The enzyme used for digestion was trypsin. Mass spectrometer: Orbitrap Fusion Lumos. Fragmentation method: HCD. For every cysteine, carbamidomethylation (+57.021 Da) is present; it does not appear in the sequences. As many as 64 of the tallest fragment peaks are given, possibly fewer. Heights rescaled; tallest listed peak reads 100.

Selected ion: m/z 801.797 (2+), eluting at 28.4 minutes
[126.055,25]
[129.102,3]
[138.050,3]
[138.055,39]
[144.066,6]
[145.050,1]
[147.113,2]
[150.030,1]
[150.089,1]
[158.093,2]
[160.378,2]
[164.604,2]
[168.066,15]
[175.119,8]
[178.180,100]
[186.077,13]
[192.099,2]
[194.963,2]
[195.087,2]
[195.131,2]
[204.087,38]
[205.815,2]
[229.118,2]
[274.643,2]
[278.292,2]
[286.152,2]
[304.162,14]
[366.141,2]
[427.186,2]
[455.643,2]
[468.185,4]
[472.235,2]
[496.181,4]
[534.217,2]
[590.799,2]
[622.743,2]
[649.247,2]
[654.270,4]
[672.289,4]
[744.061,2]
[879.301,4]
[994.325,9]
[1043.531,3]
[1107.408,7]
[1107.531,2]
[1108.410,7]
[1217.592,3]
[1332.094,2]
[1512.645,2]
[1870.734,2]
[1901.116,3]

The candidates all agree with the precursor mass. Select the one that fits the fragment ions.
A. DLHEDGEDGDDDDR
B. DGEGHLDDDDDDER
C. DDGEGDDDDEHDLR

B, DGEGHLDDDDDDER. The b and y ion matches total 2 for A, 9 for B and 1 for C.

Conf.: confident
Fragment assignments:
- y1-NH3, 158.093
- y1, 175.119
- y2-H2O, 286.152
- y2, 304.162
- a5, 468.185
- b5, 496.181
- y4, 534.217
- y10^2, 622.743
- y5, 649.247
- y7, 879.301
- y8, 994.325
- y9, 1107.408
- y9 isotope, 1108.410